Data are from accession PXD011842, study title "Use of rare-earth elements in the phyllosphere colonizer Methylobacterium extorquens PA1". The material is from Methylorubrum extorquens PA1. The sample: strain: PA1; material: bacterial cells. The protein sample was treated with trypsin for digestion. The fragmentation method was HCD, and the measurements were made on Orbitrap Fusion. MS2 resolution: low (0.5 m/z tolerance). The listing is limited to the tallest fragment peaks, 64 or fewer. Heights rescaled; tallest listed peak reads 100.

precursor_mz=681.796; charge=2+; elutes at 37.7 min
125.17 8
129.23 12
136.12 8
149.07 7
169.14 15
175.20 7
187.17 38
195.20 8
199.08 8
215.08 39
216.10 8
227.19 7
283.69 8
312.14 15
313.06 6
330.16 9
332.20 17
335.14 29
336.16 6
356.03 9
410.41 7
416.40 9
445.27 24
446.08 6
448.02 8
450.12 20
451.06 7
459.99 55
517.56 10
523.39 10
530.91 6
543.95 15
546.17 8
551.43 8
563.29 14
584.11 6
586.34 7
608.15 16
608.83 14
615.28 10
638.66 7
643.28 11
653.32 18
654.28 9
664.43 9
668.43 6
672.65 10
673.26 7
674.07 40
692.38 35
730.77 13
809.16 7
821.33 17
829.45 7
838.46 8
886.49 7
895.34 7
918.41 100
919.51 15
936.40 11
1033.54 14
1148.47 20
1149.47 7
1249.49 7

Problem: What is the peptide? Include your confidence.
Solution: LTDDPEEIDC[+57.0215]R
Probability: 0.99

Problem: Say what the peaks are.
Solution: 175.20 y1 | 187.17 a2 | 215.08 b2 | 312.14 b3-H2O | 330.16 b3 | 335.14 y2 | 445.27 b4 | 446.08 b4+i | 450.12 y3 | 451.06 y3+i | 459.99 y7^2 | 517.56 y8^2 | 546.17 y4-NH3 | 563.29 y4 | 643.28 a6 | 653.32 b6-H2O | 654.28 b6-H2O+i | 672.65 p-H2O^2 | 692.38 y5 | 821.33 y6 | 895.34 b8-H2O | 918.41 y7 | 919.51 y7+i | 1033.54 y8 | 1148.47 y9 | 1149.47 y9+i | 1249.49 y10

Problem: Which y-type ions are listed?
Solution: y1, y2, y3, y4, y5, y6, y7, y8, y9 and y10.